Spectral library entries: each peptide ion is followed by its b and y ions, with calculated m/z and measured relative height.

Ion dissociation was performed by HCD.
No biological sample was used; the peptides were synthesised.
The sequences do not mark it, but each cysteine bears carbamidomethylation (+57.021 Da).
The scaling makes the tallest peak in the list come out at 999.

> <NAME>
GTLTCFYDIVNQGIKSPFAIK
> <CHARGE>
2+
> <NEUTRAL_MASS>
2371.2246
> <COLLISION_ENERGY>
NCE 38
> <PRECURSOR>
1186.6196
#MZ|norm. int.|assignment
1692.932|40|y15
1529.869|30|y14
1414.842|90|y13
1301.758|210|y12
1202.689|300|y11
1088.646|120|y10
960.588|400|y9
958.398|40|b8
903.566|50|y8
843.371|30|b7
790.482|529|y7
680.307|40|b6
662.387|569|y6
575.355|999|y5
533.239|130|b5
478.302|150|y4
373.208|350|b4
331.234|290|y3
272.160|50|b3
260.197|220|y2
159.076|120|b2
147.113|240|y1

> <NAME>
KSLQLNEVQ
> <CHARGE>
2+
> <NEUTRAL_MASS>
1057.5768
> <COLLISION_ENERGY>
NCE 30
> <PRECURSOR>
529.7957
#MZ|norm. int.|assignment
912.515|480|b8
813.446|480|b7
684.404|50|b6
570.361|80|b5
457.277|60|b4
407.227|150|b7^2+
246.145|180|y2
147.076|999|y1

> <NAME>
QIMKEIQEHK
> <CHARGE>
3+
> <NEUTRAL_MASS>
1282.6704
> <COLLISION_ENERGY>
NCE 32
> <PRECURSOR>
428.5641
#MZ|norm. int.|assignment
911.495|275|y7
783.400|899|y6
743.412|50|b6
654.357|549|y5
630.328|75|b5
578.313|100|y9^2+
569.290|425|b9^2+
541.273|624|y4
521.771|774|y8^2+
456.251|674|y7^2+
413.214|450|y3
392.203|75|y6^2+
372.210|100|b6^2+
327.682|150|y5^2+
284.172|999|y2
251.146|150|b4^2+
242.150|225|b2
147.113|599|y1
142.589|75|y2^2+

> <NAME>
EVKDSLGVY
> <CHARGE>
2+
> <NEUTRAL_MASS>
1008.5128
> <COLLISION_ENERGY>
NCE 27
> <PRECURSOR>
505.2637
#MZ|norm. int.|assignment
828.446|180|b8
781.409|90|y7
729.378|250|b7
672.356|30|b6
472.240|70|b4
357.213|20|b3
338.171|20|y3
281.150|80|y2
229.118|20|b2
182.081|999|y1

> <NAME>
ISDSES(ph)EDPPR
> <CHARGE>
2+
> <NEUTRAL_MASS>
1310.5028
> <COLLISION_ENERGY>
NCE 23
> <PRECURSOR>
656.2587
#MZ|norm. int.|assignment
1198.426|180|y10
1111.394|210|y9
996.367|100|y8
943.293|599|b8
909.335|50|y7
780.292|110|y6
613.294|70|y5
599.717|190|y10^2+
556.201|130|y9^2+
532.225|50|b5
484.251|50|y4
403.182|40|b4
369.224|999|y3
316.150|70|b3
272.172|60|y2
201.123|120|b2
175.119|80|y1